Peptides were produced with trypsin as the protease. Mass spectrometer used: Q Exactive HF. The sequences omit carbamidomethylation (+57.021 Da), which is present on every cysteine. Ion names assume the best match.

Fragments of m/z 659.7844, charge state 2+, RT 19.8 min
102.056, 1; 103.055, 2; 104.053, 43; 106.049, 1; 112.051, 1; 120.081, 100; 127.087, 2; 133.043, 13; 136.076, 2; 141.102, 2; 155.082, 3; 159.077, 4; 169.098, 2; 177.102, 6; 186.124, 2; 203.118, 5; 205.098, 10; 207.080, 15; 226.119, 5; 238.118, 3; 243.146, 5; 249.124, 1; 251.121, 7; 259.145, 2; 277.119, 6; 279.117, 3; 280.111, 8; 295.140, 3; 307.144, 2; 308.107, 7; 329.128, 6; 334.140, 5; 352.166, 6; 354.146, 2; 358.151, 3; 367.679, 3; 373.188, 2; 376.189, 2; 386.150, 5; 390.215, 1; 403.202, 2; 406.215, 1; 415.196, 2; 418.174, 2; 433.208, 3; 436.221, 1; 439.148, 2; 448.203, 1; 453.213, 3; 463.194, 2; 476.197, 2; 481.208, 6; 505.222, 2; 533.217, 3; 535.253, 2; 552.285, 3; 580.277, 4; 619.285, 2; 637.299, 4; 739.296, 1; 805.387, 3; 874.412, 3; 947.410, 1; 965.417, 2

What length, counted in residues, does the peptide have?
Length: 12 residues.

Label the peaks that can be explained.
- y2, 207.080
- y3, 354.146
- y7, 739.296
- b2, 205.098
- b3, 352.166
- b4, 481.208
- b5, 580.277
- b6, 637.299
- b8, 805.387
- b9, 965.417
- b4-H2O, 463.194
- b6-H2O, 619.285
- b9-H2O, 947.410
- a2, 177.102
- a4, 453.213
- a5, 552.285
- internal GP-CO, 127.087
- internal PA-CO, 141.102
- internal GP, 155.082
- internal PA, 169.098
- internal GPA, 226.119
- internal FE-CO, 249.124
- internal FM-CO, 251.121
- internal FE, 277.119
- internal FM, 279.117
- internal CF-CO, 280.111
- internal CF, 308.107
- internal PAC, 329.128
- internal GFE, 334.140
- internal FEV, 376.189
- internal GPAC, 386.150
- internal GFEV, 433.208
- internal CFM, 439.148
- internal PACF, 476.197
- imm E, 102.056
- imm M, 104.053
- imm F, 120.081
- imm C(cam), 133.043

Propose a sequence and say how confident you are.
FGFEVGPACFMG
Estimated probability: 99%
Also possible: none close

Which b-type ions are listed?
b2, b3, b4, b5, b6, b8 and b9.

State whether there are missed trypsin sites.
Missed sites: 0.

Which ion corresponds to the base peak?
The ion observed at m/z 120.081 is imm F. It represents the immonium ion of phenylalanine.

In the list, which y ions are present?
y2, y3 and y7.